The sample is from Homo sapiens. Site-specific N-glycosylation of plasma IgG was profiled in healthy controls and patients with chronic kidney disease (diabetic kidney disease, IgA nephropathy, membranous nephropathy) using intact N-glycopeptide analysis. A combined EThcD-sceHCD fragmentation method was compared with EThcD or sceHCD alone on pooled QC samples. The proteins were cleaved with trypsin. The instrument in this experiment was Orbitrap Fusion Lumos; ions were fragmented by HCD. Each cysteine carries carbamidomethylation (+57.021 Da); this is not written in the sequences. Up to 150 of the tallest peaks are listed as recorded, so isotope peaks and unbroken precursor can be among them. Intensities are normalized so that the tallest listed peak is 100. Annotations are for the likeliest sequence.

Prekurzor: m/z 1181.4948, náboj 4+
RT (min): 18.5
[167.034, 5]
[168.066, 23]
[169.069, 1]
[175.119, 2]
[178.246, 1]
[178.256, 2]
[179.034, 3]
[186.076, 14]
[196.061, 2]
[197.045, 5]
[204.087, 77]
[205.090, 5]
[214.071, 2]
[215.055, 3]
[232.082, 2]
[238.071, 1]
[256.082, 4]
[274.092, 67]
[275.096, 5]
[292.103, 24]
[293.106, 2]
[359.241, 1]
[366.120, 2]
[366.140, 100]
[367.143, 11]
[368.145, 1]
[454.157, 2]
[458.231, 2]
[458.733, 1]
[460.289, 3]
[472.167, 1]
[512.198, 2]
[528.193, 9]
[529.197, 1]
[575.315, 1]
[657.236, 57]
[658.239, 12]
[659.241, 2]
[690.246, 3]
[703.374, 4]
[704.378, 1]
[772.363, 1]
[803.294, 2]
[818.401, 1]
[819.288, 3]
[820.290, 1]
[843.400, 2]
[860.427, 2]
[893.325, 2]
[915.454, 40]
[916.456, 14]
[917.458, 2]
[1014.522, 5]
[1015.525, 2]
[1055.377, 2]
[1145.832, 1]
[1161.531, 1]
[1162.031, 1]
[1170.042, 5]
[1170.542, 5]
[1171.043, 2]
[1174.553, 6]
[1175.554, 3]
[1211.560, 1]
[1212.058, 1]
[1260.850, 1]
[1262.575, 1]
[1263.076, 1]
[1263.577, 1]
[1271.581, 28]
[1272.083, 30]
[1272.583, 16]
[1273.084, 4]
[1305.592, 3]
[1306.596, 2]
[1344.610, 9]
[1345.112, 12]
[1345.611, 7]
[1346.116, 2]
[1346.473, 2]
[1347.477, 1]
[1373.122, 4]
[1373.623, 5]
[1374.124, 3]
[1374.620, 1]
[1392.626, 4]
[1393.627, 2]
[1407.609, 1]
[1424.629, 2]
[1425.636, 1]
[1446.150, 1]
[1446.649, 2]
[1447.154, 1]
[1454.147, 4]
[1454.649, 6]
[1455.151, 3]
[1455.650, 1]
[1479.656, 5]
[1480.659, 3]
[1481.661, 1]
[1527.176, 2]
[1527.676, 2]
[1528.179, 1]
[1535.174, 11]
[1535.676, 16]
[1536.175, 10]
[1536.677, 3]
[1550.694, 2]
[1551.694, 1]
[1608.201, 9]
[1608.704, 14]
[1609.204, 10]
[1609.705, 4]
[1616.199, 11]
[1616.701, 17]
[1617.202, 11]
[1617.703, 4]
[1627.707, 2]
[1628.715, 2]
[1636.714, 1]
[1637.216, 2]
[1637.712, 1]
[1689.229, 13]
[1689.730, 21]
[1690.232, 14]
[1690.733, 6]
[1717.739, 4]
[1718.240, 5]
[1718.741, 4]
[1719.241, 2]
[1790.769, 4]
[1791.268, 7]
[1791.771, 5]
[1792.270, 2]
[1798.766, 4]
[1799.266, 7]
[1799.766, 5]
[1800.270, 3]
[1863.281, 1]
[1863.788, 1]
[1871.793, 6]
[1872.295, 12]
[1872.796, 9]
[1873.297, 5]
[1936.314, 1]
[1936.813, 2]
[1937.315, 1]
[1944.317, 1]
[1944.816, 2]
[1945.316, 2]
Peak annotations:
175.12,y1
359.24,y3
460.29,y4
575.32,y5
703.37,y6
818.40,y7
915.45,y8
458.23,y8²⁺
1014.52,y9
1174.55,y10
1305.59,y11
1392.63,y12
1479.66,y13
1550.69,y14
860.43,b8
1424.63,b13
1636.71,b15
843.40,b8-NH3
1407.61,b13-NH3
168.07,oxonium HexNAc-2H2O
186.08,oxonium HexNAc-H2O
204.09,oxonium HexNAc
274.09,oxonium NeuAc-H2O
292.10,oxonium NeuAc
366.14,oxonium HexHexNAc
512.20,oxonium HexHexNAcFuc
528.19,oxonium Hex2HexNAc
657.24,oxonium HexHexNAcNeuAc
1170.04,Y0²⁺
1271.58,Y1²⁺
1344.61,Y1+Fuc²⁺
1373.12,Y2²⁺
1446.15,Y2+Fuc²⁺
1454.15,Y3²⁺
1535.17,Y4²⁺
1616.20,Y5²⁺
169.07,oxonium HexNAc-2H2O isotope
205.09,oxonium HexNAc isotope
275.10,oxonium NeuAc-H2O isotope
293.11,oxonium NeuAc isotope
367.14,oxonium HexHexNAc isotope
368.15,oxonium HexHexNAc 2nd isotope
458.73,y8²⁺ isotope
529.20,oxonium Hex2HexNAc isotope
658.24,oxonium HexHexNAcNeuAc isotope
659.24,oxonium HexHexNAcNeuAc 2nd isotope
704.38,y6 isotope
916.46,y8 isotope
917.46,y8 2nd isotope
1015.53,y9 isotope
1170.54,Y0²⁺ isotope
1171.04,Y0²⁺ 2nd isotope
1175.55,y10 isotope
1272.08,Y1²⁺ isotope
1272.58,Y1²⁺ 2nd isotope
1273.08,Y1²⁺ 3rd isotope
1306.60,y11 isotope
1345.11,Y1+Fuc²⁺ isotope
1345.61,Y1+Fuc²⁺ 2nd isotope
1346.12,Y1+Fuc²⁺ 3rd isotope
1373.62,Y2²⁺ isotope
1374.12,Y2²⁺ 2nd isotope
1374.62,Y2²⁺ 3rd isotope
1393.63,y12 isotope
1425.64,b13 isotope
1446.65,Y2+Fuc²⁺ isotope
1447.15,Y2+Fuc²⁺ 2nd isotope
1454.65,Y3²⁺ isotope
1455.15,Y3²⁺ 2nd isotope
1455.65,Y3²⁺ 3rd isotope
1480.66,y13 isotope
1481.66,y13 2nd isotope
1535.68,Y4²⁺ isotope
1536.18,Y4²⁺ 2nd isotope
1536.68,Y4²⁺ 3rd isotope
1551.69,y14 isotope
1616.70,Y5²⁺ isotope
1617.20,Y5²⁺ 2nd isotope
1617.70,Y5²⁺ 3rd isotope
1637.71,b15 isotope
Call: GLTFQQNASSMCVPDQDTAIR plus an N-glycan near 2384 Da; its composition is open
Probability correct: 90%
Neutral mass: 4721.950 Da